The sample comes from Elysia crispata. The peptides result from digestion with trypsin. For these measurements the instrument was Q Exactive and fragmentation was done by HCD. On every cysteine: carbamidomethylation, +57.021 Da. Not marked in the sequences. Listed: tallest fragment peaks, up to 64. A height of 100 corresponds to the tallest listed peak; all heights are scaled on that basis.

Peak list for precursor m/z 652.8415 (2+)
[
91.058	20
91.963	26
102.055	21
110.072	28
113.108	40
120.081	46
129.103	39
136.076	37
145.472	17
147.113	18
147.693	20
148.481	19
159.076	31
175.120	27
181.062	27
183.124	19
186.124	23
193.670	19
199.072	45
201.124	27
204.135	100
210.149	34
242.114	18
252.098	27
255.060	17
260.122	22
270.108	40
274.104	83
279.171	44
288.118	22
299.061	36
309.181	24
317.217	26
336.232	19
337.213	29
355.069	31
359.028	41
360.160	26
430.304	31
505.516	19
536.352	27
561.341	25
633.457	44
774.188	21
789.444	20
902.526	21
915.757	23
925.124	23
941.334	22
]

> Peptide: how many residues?
Its length is 12 residues.

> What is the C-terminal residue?
K = lysine.

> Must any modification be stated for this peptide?
Yes, acetylation on the N-terminus.

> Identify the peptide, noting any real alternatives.
[+42.0106]-SSADLDIMLLGK, very strong, 99%

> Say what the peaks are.
147.113	y1
204.135	y2
317.217	y3
430.304	y4
561.341	y5
789.444	y7
902.526	y8
288.118	b3
129.103	y1-H2O
186.124	y2-H2O
199.072	b2-H2O
270.108	b3-H2O
102.055	a1
260.122	a3
274.104	internal SAD
360.160	internal DIM

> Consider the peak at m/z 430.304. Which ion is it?
mz=430.304; ion=y4; description=the last 4 residues (LLGK), charge 1+

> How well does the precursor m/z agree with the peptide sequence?
The m/z calculates to 652.8420, so the error is -0.7 ppm.

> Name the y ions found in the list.
y1, y2, y3, y4, y5, y7 and y8.

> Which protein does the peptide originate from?
AIG1-type G domain-containing protein (RRG08_023352, A0AAE1BDQ2), residues 87 to 98; the same sequence is also encoded elsewhere (other genes: 2).